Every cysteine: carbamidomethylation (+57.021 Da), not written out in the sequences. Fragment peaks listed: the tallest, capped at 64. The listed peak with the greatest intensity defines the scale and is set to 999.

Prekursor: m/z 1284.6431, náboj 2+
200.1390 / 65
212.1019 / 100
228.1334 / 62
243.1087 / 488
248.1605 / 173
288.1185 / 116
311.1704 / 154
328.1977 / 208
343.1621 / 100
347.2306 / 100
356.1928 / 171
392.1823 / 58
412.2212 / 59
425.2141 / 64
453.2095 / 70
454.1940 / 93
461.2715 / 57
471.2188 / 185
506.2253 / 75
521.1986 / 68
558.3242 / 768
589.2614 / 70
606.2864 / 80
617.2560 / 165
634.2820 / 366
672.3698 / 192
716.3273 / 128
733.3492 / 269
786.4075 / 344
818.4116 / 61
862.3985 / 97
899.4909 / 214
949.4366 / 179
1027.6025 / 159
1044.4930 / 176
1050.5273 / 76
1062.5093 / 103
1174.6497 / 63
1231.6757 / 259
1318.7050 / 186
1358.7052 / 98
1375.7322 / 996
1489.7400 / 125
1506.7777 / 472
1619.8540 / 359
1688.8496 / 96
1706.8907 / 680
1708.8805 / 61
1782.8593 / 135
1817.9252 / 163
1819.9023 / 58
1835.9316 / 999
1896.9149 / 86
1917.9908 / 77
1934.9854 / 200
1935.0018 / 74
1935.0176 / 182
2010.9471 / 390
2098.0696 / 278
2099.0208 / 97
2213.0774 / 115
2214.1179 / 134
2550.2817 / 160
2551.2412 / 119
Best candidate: GANIDYVESLMGSGFKINNPNVTK (99%)
Formula: C112H178N30O37S
Share of listed intensity explained: 88%
Cleavages seen: 20 of 23
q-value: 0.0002
From protein: Fe-S cluster assembly protein sufA (sufA, A0A060HQK9)
Protein positions: 82-105
Organism: Nitrososphaera viennensis
Neutral mass: 2567.272 Da
Residues the ladder does not order: G1-N3, T23-K24
Ions assigned:
200.1390 / 65 [internal NI-CO]
212.1019 / 100 [internal NP]
228.1334 / 62 [internal NI]
243.1087 / 488 [b3]
248.1605 / 173 [y2]
288.1185 / 116 [?]
311.1704 / 154 [internal PNV]
328.1977 / 208 [a4]
343.1621 / 100 [internal NID]
347.2306 / 100 [y3]
356.1928 / 171 [b4]
392.1823 / 58 [internal IDY]
412.2212 / 59 [internal PNVT]
425.2141 / 64 [internal NPNV]
453.2095 / 70 [b5-H2O]
454.1940 / 93 [b5-NH3]
461.2715 / 57 [y4]
471.2188 / 185 [b5]
506.2253 / 75 [internal NIDY]
521.1986 / 68 [?]
558.3242 / 768 [y5]
589.2614 / 70 [?]
606.2864 / 80 [a6]
617.2560 / 165 [b6-NH3]
634.2820 / 366 [b6]
672.3698 / 192 [y6]
716.3273 / 128 [b7-NH3]
733.3492 / 269 [b7]
786.4075 / 344 [y7]
818.4116 / 61 [?]
862.3985 / 97 [b8]
899.4909 / 214 [y8]
949.4366 / 179 [b9]
1027.6025 / 159 [y9]
1044.4930 / 176 [b10-H2O]
1050.5273 / 76 [?]
1062.5093 / 103 [b10]
1174.6497 / 63 [y10]
1231.6757 / 259 [y11]
1318.7050 / 186 [y12]
1358.7052 / 98 [y13-NH3]
1375.7322 / 996 [y13]
1489.7400 / 125 [y14-NH3]
1506.7777 / 472 [y14]
1619.8540 / 359 [y15]
1688.8496 / 96 [?]
1706.8907 / 680 [y16]
1708.8805 / 61 [?]
1782.8593 / 135 [b17]
1817.9252 / 163 [y17-H2O]
1819.9023 / 58 [?]
1835.9316 / 999 [y17]
1896.9149 / 86 [b18]
1917.9908 / 77 [y18-NH3]
1934.9854 / 200 [?]
1935.0018 / 74 [y18]
1935.0176 / 182 [?]
2010.9471 / 390 [b19]
2098.0696 / 278 [y19]
2099.0208 / 97 [?]
2213.0774 / 115 [y20]
2214.1179 / 134 [?]
2550.2817 / 160 [?]
2551.2412 / 119 [?]

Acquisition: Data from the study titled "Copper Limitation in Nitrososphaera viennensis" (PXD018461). The biological source of the sample is Nitrososphaera viennensis EN76. Experimental condition: strain: EN76; material: cells; treatment: copper limitation (TETA chelator); time: 13 days; extract: TRIzol protein extract. Peptides were generated by digestion with trypsin. Acquisition was done on Q Exactive Plus. Processing: isotope clusters collapsed and converted to charge 1; other peaks left as measured.